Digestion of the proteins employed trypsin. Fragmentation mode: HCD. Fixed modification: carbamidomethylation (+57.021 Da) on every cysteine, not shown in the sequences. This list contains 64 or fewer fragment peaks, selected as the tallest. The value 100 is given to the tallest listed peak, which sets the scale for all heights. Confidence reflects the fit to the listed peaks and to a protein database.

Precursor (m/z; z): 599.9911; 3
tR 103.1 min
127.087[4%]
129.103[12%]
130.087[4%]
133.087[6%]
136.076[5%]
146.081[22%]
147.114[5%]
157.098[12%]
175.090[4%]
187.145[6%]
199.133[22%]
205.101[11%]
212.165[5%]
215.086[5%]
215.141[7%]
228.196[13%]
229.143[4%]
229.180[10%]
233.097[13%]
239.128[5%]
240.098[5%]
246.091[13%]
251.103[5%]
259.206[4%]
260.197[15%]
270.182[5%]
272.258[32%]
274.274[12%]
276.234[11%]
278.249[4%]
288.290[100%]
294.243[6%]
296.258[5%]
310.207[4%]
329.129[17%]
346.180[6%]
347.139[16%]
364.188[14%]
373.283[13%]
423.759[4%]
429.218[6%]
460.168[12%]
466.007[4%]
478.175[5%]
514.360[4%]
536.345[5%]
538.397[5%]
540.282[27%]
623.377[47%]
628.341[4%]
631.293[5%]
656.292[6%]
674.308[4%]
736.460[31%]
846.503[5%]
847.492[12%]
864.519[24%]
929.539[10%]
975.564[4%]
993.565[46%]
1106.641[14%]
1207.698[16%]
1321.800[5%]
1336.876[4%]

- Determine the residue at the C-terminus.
  It is lysine (K).

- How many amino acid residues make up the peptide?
  A total of 15 residues.

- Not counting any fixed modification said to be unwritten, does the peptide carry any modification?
  Yes, it has carbamylation on the N-terminus.

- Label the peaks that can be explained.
  147.114 (y1 +K); 260.197 (y2 +L); 373.283 (y3 +L); 187.145 (y3^2+); 536.345 (y4 +Y); 623.377 (y5 +S); 736.460 (y6 +L); 864.519 (y7 +Q); 993.565 (y8 +E); 1106.641 (y9 +I); 1207.698 (y10 +T); 246.091 (b2 +(carb)-AM); 347.139 (b3 +T); 478.175 (b4 +M); 129.103 (y1-18); 130.087 (y1-17); 846.503 (y7-18); 847.492 (y7-17); 423.759 (y7-18^2+); 975.564 (y8-18); 329.129 (b3-18); 460.168 (b4-18); 674.308 (b6-18); 205.101 (int MT-28); 215.086 (int MT-18); 215.141 (int LT); 233.097 (int MT); 251.103 (int SY); 346.180 (int TML); 364.188 (int LSY); 136.076 (imm. Y)

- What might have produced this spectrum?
  1. (carb)-AMTMLTIEQLSYLLK [99%]

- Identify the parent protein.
  MYND-type zinc finger-containing chromatin reader ZMYND8 (ZMYND8, Q9ULU4), residues 145 to 159.